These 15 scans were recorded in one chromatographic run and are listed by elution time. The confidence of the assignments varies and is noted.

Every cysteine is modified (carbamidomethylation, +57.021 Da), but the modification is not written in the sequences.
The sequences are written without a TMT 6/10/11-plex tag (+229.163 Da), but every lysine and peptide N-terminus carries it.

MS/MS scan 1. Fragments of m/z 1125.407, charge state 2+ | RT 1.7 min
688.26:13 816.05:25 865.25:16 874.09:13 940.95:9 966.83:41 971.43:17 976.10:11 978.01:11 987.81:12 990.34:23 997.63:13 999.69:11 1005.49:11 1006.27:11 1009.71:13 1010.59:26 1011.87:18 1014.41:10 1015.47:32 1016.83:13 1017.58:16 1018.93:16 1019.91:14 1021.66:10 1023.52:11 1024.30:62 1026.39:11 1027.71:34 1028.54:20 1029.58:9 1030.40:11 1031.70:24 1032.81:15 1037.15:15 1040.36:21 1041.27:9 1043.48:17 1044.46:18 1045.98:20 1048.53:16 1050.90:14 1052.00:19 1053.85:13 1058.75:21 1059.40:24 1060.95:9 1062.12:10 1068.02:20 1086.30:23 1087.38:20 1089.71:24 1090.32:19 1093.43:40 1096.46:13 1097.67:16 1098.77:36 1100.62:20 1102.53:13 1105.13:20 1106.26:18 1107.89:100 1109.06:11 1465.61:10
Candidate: no peptide assigned

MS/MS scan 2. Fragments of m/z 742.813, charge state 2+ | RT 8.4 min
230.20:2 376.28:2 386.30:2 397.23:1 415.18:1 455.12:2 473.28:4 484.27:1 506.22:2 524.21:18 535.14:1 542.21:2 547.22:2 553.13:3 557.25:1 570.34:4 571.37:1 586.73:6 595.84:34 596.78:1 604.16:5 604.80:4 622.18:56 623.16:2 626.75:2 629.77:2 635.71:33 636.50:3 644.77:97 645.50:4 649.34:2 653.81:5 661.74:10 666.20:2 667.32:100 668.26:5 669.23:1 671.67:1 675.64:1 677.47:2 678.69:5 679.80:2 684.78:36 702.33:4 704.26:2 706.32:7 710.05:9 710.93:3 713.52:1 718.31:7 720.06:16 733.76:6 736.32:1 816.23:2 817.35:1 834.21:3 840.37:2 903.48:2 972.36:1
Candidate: S[+79.9663]SS[+79.9663]S[+79.9663]PPPK
Confidence: 0.85
Alternatives: SS[+79.9663]S[+79.9663]S[+79.9663]PPPK (0.10)
Intensity explained: 27% | Residues whose order the peaks leave open: S1-S4, P7-K8
Annotated peaks (first sequence): y2 +PK 473.28, y3 +P 570.34, y4 +P 667.32, y4-H2O 649.34, y6-H3PO4 903.48, b2-H3PO4 386.30, b3-H3PO4 553.13, b4-H3PO4 720.06, precursor-H2O^2 733.76, y3 isotope 571.37, y4 isotope 668.26

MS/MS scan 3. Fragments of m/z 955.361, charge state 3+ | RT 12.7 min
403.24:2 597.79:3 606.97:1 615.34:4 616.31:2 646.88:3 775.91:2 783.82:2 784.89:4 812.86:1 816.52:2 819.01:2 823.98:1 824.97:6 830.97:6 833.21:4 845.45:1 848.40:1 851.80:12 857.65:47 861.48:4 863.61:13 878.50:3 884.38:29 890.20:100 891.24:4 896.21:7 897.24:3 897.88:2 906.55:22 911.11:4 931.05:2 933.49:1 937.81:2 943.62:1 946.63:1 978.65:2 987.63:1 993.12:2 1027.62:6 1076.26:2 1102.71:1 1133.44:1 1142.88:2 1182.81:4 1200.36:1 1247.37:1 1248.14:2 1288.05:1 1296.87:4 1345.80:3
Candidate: RTEARS[+79.9663]S[+79.9663]DEENGPPS[+79.9663]S[+79.9663]PDLDR
Confidence: 0.45
Alternatives: RT[+79.9663]EARS[+79.9663]SDEENGPPS[+79.9663]S[+79.9663]PDLDR (0.20); RT[+79.9663]EARSS[+79.9663]DEENGPPS[+79.9663]S[+79.9663]PDLDR (0.20)
Annotated peaks (first sequence): y5 615.34, b8^2 646.88, b10^2 +EE 775.91, b11^2 +N 833.21, b8-H3PO4^2 597.79, b11-H3PO4^2 783.82, b18-H3PO4^2 1182.81, b20-H3PO4^2 1296.87

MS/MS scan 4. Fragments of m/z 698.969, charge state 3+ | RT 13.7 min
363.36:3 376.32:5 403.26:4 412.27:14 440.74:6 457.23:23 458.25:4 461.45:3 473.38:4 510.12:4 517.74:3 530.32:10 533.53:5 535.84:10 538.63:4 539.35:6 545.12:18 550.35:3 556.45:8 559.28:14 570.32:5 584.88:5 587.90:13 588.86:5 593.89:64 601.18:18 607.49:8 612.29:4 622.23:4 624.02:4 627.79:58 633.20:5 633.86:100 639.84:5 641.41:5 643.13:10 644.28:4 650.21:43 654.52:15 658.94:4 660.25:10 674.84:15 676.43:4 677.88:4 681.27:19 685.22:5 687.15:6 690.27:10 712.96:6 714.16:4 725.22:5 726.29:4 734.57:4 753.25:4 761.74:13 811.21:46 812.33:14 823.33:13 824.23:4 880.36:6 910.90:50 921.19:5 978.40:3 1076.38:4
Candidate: RNSS[+79.9663]S[+79.9663]PVS[+79.9663]PASVPGQR
Confidence: 0.65
Alternatives: RNS[+79.9663]SS[+79.9663]PVS[+79.9663]PASVPGQR (0.30)
Annotated peaks (first sequence): y4 457.23, y8 811.21, y9 +S[+79.9663] 978.40, y11^2 +PV 587.90, b5 921.19, y9-H3PO4 880.36, y9-H3PO4^2 440.74, y10-H2O^2 530.32, y12-H3PO4^2 622.23, b5-H3PO4 823.33, b5-H3PO4^2 412.27, b8-H3PO4^2 593.89, b8-H2O^2 633.86, b10-H3PO4^2 677.88, a3 or b7^2 559.28, y6 or b8^2 643.13, b11-NH3^2 or b11-H2O^2 761.74, y4 isotope 458.25, y8 isotope 812.33, b5-H3PO4 isotope 824.23

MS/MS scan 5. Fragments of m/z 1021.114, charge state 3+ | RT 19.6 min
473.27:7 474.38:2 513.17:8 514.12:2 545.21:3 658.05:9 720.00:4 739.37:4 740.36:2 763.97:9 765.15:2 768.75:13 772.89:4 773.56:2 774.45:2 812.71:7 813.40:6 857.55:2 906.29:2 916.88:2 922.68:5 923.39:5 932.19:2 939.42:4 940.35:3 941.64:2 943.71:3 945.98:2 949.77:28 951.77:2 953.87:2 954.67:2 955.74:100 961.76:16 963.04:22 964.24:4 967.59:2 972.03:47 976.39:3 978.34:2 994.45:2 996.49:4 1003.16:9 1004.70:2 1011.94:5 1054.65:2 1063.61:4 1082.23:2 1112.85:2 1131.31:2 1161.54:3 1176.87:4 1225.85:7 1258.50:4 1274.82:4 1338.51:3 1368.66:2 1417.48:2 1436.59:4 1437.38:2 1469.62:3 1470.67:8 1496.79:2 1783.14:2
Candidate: RREEGPPPPS[+79.9663]PDGASS[+79.9663]DAEPEPPSGR as its M+1 isotope
Confidence: 0.50
Alternatives: RREEGPPPPS[+79.9663]PDGAS[+79.9663]SDAEPEPPSGR as its M+1 isotope (0.40)
Annotated peaks (first sequence): y5 513.17, y7 +PE 739.37, y9 +AE 939.42, y14 1436.59, b5 857.55, b25^3 963.04, b10-H3PO4^2 658.05, b12-H3PO4^2 763.97, b19-H3PO4^2 1112.85, b19-H2O^3 768.75, b21-H3PO4^2 1225.85, y5 isotope 514.12, y7 isotope 740.36, y9 isotope 940.35

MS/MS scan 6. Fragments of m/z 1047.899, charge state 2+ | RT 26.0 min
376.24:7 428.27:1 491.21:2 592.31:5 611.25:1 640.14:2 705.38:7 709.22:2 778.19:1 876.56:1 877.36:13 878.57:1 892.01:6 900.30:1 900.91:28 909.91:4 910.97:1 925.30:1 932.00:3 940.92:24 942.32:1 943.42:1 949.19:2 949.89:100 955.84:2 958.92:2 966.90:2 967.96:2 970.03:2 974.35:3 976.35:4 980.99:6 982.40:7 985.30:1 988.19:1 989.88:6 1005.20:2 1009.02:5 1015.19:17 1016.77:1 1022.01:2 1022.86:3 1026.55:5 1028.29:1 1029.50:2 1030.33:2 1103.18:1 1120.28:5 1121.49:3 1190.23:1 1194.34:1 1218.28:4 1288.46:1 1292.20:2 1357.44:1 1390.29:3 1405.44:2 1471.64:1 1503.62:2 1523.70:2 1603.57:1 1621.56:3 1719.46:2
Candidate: S[+79.9663]ENS[+79.9663]S[+79.9663]EDGDITDK
Confidence: 0.98
Intensity explained: 18% | Residues whose order the peaks leave open: S1-D7, G8-D9
Annotated peaks: y1 +K 376.24, y2 +D 491.21, y3 +T 592.31, y4 +I 705.38, y6 +GD 877.36, b7 1218.28, b9 +GD 1390.29, b12 +ITD 1719.46, y10-H3PO4 1357.44, y11-H3PO4 1471.64, b2-H3PO4 428.27, b4-H3PO4 709.22, b6-H3PO4 1005.20, b7-H3PO4 1120.28, b10-H3PO4 1405.44, b12-H3PO4 1621.56

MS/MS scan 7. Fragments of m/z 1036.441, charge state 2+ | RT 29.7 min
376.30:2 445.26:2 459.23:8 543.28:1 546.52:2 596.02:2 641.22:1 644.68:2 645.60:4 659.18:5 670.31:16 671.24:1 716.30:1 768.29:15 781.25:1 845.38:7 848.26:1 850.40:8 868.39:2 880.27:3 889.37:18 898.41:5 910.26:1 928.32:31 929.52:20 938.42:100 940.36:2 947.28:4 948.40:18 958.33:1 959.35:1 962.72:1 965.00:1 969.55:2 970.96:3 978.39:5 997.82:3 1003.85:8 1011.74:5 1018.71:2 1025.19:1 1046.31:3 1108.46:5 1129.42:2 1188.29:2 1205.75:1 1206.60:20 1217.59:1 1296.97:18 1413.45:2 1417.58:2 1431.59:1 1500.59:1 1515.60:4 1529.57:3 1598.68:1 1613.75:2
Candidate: GGDSIGET[+79.9663]PT[+79.9663]PGAS[+79.9663]K
Confidence: 0.99
Intensity explained: 37% | Residues whose order the peaks leave open: G1-D3, S4-I5, P9-T10, P11-A13
Annotated peaks: y1 +K 376.30, y5 768.29, y7 +PT[+79.9663] 1046.31, y10 +GET[+79.9663] 1413.45, y12 +SI 1613.75, b3 +GGD 459.23, b5 +SI 659.18, b6 +G 716.30, b7 +E 845.38, b13 1529.57, y2-H3PO4 445.26, y5-H3PO4 670.31, y7-H3PO4 948.40, y8-H3PO4 1129.42, y12-H3PO4 1515.60, b8-H3PO4 928.32, b10-H3PO4 1206.60, b13-H3PO4 1431.59

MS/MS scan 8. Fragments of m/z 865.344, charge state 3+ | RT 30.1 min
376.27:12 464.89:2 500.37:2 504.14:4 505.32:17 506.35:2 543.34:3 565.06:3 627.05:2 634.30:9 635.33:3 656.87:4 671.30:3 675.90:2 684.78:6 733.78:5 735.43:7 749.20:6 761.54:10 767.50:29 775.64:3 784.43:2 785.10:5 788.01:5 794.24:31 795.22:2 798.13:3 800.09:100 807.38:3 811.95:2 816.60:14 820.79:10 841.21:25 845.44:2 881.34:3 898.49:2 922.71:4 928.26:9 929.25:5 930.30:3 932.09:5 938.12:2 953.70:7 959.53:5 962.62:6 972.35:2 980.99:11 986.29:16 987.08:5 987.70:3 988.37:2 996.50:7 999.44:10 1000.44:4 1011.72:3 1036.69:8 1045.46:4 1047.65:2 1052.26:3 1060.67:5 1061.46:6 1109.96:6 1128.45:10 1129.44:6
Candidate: ALEQQEAES[+79.9663]DS[+79.9663]S[+79.9663]DTEEK
Confidence: 0.95
Intensity explained: 28% | Residues whose order the peaks leave open: A1-E3, Q5-E6, S9-D13
Annotated peaks: y1 +K 376.27, y2 +E 505.32, y3 +E 634.30, y4 +T 735.43, y9^2 733.78, b3 +ALE 543.34, b4 +Q 671.30, b6 +QE 928.26, b7 +A 999.44, b8 +E 1128.45, b14^2 980.99, y9-H3PO4^2 684.78, y10-H3PO4^2 749.20, b10-H3PO4^2 656.87, b13-H3PO4^2 881.34, b15-H3PO4^2 996.50, y2 isotope 506.35, y3 isotope 635.33, b6 isotope 929.25, b8 isotope 1129.44

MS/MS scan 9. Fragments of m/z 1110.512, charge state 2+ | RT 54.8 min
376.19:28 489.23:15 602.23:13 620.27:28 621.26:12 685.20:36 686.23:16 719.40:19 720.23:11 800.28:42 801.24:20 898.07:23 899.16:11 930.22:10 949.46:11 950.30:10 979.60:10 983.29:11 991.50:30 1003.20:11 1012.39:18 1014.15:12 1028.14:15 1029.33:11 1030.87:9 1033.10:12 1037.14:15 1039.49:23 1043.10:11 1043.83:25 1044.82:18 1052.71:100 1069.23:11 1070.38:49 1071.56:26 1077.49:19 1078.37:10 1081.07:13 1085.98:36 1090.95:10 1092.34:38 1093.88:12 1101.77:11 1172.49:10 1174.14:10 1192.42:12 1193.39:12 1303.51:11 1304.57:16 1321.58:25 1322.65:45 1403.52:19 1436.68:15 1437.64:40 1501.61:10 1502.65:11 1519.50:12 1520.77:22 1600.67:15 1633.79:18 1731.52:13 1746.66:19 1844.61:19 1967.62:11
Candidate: EN[+0.9840]ET[+79.9663]DEENTEVMIK
Confidence: 0.45
Alternatives: ENET[+79.9663]DEEN[+0.9840]TEVMIK (0.25); ENET[+79.9663]DEENTEVMIK as its M+1 isotope (0.15)
Annotated peaks (first sequence): y1 +K 376.19, y2 +I 489.23, y3 +M 620.27, y4 +V 719.40, y6 +TE 949.46, y8 +EN 1192.42, y9 +E 1321.58, y10 +D 1436.68, b6 1028.14, b12 1731.52, b13 +I 1844.61, y3-H2O 602.23, y9-NH3 1304.57, y11-H2O^2 800.28, b6-H3PO4 930.22, b10-H3PO4 1403.52, b11-H3PO4 1502.65, y11-NH3 or b11 1600.67, y12 or b13-H3PO4 1746.66, y3 isotope 621.26, y4 isotope 720.23, b6 isotope 1029.33

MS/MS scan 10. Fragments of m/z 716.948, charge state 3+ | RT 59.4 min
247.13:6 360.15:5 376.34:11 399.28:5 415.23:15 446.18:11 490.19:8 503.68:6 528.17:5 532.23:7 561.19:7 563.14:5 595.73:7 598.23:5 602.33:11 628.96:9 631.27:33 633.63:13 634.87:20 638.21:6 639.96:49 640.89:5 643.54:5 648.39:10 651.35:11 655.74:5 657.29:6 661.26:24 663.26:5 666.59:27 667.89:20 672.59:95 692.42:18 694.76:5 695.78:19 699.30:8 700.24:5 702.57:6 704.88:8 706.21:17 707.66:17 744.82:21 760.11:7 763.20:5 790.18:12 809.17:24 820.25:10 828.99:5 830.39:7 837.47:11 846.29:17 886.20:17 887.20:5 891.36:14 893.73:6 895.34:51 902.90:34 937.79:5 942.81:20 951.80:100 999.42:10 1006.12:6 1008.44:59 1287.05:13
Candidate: MESEGGADDS[+79.9663]AEEGDLLD
Confidence: 0.90
Intensity explained: 51% | Cleavage: one end was not made by the enzyme | Residues whose order the peaks leave open: M1-E2, S3-E4, S10-A11, G14-D15
Annotated peaks: y2 +LD 247.13, y3 +L 360.15, y5 +GD 532.23, y6 +E 661.26, y7 +E 790.18, b2 +ME 490.19, b4 +SE 706.21, b5 +G 763.20, b6 +G 820.25, b7 +A 891.36, b7^2 446.18, b9^2 +DD 561.19, b12^2 +S[+79.9663]AE 744.82, b13^2 +E 809.17, b15^2 +GD 895.34, b16^2 +L 951.80, b17^2 +L 1008.44, b10-H3PO4^2 595.73, b11-H3PO4^2 631.27, b12-H3PO4^2 695.78, b15-H3PO4^2 846.29, b16-H3PO4^2 902.90, b16-H2O^2 942.81, b17-H2O^2 999.42

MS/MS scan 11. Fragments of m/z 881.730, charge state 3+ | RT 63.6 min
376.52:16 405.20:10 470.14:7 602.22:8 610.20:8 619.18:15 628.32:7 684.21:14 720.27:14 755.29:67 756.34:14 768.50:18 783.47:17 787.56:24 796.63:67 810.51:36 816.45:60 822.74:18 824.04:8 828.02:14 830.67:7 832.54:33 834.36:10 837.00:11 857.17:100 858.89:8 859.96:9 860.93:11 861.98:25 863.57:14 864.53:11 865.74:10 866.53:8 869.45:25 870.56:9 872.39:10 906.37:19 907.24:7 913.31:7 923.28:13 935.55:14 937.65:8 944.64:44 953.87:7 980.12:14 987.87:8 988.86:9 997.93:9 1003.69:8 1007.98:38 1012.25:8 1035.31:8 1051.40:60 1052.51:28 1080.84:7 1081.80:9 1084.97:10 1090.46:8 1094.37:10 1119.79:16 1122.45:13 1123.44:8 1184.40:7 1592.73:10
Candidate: SS[+79.9663]TVAPAQPDGAESEWTDVETR as its M+1 isotope
Confidence: 0.65
Alternatives: S[+79.9663]STVAPAQPDGAESEWTDVETR as its M+1 isotope (0.10); SST[+79.9663]VAPAQPDGAESEWTDVETR as its M+1 isotope (0.10)
Annotated peaks (first sequence): y3 +ETR 405.20, y5 +DV 619.18, y6 +T 720.27, y7 +W 906.37, y8 +E 1035.31, y9 +S 1122.45, y14^2 796.63, y17^2 +PAQ 944.64, y18^2 +A 980.12, b4 684.21, b5 +A 755.29, b7 +PA 923.28, b8 +Q 1051.40, b17^2 1012.25, b19^2 +DV 1119.79, b20^2 +E 1184.40, y5-NH3 602.22, y17-H2O^2 935.55, b6-H2O 834.36, b15-H2O^2 859.96, b16-H3PO4^2 913.31, b5 isotope 756.34, y7 isotope 907.24, b8 isotope 1052.51, y9 isotope 1123.44

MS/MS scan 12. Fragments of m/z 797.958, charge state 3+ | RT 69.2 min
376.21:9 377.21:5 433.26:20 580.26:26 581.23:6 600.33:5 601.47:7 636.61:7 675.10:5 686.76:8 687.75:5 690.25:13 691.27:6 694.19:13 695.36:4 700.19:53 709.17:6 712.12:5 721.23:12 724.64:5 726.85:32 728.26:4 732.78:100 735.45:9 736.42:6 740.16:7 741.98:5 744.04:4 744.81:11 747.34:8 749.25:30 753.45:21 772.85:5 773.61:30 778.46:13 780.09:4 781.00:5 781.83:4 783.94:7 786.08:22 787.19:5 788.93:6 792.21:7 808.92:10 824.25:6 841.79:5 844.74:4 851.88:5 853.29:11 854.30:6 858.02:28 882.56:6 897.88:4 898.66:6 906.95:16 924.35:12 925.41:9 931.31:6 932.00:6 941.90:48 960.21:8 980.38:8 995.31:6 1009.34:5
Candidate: FPTDYAS[+79.9663]T[+79.9663]S[+79.9663]EDEFGSNR
Confidence: 0.90
Intensity explained: 22% | Residues whose order the peaks leave open: F1-D4, S7-E10, S15-R17
Annotated peaks: y3 +SNR 376.21, y4 +G 433.26, y5 +F 580.26, y6 +E 709.17, y7 +D 824.25, y13^2 851.88, b4 690.25, b5 +Y 853.29, b6 +A 924.35, b12^2 906.95, y12-H3PO4^2 721.23, b12-H3PO4^2 858.02, y5 isotope 581.23, b5 isotope 854.30

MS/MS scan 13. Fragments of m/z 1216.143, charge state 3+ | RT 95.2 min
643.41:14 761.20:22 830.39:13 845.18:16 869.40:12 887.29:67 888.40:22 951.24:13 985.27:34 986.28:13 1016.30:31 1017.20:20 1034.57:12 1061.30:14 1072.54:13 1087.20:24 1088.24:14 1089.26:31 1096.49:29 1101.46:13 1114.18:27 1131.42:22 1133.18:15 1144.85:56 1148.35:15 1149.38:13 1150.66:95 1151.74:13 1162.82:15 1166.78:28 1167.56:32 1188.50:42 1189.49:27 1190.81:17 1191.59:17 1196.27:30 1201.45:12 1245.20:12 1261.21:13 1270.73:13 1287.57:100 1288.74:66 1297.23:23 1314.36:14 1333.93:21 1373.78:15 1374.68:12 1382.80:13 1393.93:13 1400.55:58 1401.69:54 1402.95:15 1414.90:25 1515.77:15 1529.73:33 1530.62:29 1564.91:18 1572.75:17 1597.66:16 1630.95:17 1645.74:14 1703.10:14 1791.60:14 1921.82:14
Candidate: LEDEEEDVVIEDFEEDS[+79.9663]EAEGS[+79.9663]GGEDDIR as its M+1 isotope
Confidence: 0.90
Intensity explained: 50% | Residues whose order the peaks leave open: L1-E5, E6-D7, D12-F13, E14-S17, E18-A19, G21-S22, G23-E25, D26-R29
Annotated peaks: y7 761.20, y9 +GS[+79.9663] 985.27, y10 +E 1114.18, y12 +EA 1314.36, b5 845.18, b7 +ED 1089.26, b8 +V 1188.50, b9 +V 1287.57, b10 +I 1400.55, b11 +E 1529.73, b13 +DF 1791.60, b17^2 1166.78, b25^2 1564.91, y8-H3PO4 830.39, y9-H3PO4 887.29, b22-H3PO4^2 1393.93, b25-H3PO4^2 1515.77, y10-H3PO4 or b15-H2O^2 1016.30, y9-H3PO4 isotope 888.40, y9 isotope 986.28, b8 isotope 1189.49, b9 isotope 1288.74, b10 isotope 1401.69, b11 isotope 1530.62

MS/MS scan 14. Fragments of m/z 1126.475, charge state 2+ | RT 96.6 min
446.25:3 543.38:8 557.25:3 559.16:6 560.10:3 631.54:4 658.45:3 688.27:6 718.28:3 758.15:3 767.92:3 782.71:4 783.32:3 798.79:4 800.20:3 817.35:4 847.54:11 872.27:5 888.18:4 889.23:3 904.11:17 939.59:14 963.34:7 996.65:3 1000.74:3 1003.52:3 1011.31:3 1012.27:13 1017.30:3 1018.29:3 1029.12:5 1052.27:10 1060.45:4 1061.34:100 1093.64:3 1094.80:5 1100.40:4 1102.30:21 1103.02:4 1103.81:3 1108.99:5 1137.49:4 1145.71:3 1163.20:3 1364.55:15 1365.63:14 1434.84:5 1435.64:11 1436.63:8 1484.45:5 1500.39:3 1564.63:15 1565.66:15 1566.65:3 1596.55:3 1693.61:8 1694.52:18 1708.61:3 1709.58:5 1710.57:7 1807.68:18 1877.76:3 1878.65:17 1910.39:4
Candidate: ITVN[+0.9840]GDS[+79.9663]S[+79.9663]AEAEELANEI
Confidence: 0.65
Annotated peaks: y4 446.25, y6 +EL 688.27, y7 +E 817.35, y15 1709.58, b3 +ITV 543.38, b4 +N[+0.9840] 658.45, b10 1364.55, b11 +A 1435.64, b12 +E 1564.63, b13 +E 1693.61, b15 +LA 1877.76, y16-H3PO4 1710.57, b9-H3PO4 1137.49, b14-H3PO4 1708.61, b10 isotope 1365.63, b11 isotope 1436.63, b12 isotope 1565.66

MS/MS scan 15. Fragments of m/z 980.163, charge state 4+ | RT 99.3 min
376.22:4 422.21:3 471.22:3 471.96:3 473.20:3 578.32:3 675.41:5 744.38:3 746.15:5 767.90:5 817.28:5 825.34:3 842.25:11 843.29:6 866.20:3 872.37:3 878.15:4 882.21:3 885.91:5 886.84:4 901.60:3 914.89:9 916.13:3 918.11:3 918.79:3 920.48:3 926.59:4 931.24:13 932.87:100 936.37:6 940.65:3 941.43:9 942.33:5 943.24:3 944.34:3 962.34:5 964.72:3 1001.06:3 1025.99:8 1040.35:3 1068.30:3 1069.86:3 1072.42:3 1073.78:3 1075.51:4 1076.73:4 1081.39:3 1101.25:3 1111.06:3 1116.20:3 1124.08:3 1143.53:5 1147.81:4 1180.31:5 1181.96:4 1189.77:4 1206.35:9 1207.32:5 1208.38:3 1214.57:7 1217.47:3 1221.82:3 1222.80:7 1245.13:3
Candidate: TLEDEEEM[+15.9949]WFNTDEDDMEDGEAVVS[+79.9663]PSDK as its M+1 isotope
Confidence: 0.65
Alternatives: TLEDEEEMWFNTDEDDM[+15.9949]EDGEAVVS[+79.9663]PSDK as its M+1 isotope (0.15)
Annotated peaks (first sequence): y1 +K 376.22, y3 +SD 578.32, y4 +P 675.41, y5 +S[+79.9663] 842.25, y6 +V 941.43, y5-H3PO4 744.38, y5-NH3 825.34, y20-H3PO4^2 1206.35, y5 isotope 843.29, y6 isotope 942.33

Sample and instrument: In terms of species, the sample is from Homo sapiens. The sample: strain: HEK293T; material: cells; extract: phosphopeptide enrichment (Fe-NTA); fraction: 2. The peptides come from proteins digested with trypsin. Instrument used: Orbitrap Fusion Lumos. Fragmentation used: CID. Fragment m/z values are accurate only to about 0.5.